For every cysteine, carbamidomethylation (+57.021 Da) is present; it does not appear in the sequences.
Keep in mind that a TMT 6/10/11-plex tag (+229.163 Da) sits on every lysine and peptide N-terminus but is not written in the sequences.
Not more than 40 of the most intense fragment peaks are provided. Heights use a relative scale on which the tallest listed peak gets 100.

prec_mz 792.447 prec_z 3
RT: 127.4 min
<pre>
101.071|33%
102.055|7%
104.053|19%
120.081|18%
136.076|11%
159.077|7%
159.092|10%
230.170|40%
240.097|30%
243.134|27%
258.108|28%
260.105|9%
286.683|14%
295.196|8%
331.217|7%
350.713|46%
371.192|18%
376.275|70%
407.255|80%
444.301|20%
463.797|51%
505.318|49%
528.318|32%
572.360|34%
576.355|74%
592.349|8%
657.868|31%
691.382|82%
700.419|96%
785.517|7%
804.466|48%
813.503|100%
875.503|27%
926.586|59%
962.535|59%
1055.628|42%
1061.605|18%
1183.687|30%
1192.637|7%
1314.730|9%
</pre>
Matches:
1. TIQQLLEQMVSALDAEK: 0.99
PTMs: only the fixed ones | Backbone bonds with an ion: 16 of 16 | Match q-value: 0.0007 | Organism: Bos taurus | Measured neutral mass: 2374.319 Da | Cleavage: one end was not made by the enzyme | Residues the ladder does not order: none
Peaks accounted for: 376.275 y1; 505.318 y2; 576.355 y3; 691.382 y4; 804.466 y5; 875.503 y6; 962.535 y7; 1061.605 y8; 1192.637 y9; 331.217 b1; 444.301 b2; 572.360 b3; 700.419 b4; 813.503 b5; 926.586 b6; 1055.628 b7; 1183.687 b8; 1314.730 b9; 159.077 int(SA); 240.097 int(EQ-H2O); 243.134 int(LE); 258.108 int(EQ); 260.105 int(QM); 371.192 int(LEQ); 101.071 immonium Q; 102.055 immonium E; 104.053 immonium M; 230.170 cleaved tag

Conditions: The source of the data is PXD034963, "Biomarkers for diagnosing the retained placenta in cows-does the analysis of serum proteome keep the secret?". Origin (species): Bos taurus. Experimental condition: material: serum; time: 12-24 h after calving; mixed groups: retained placenta and physiologic puerperium samples plus pooled internal standard. Digest: trypsin. Mass spectrometer: Q Exactive.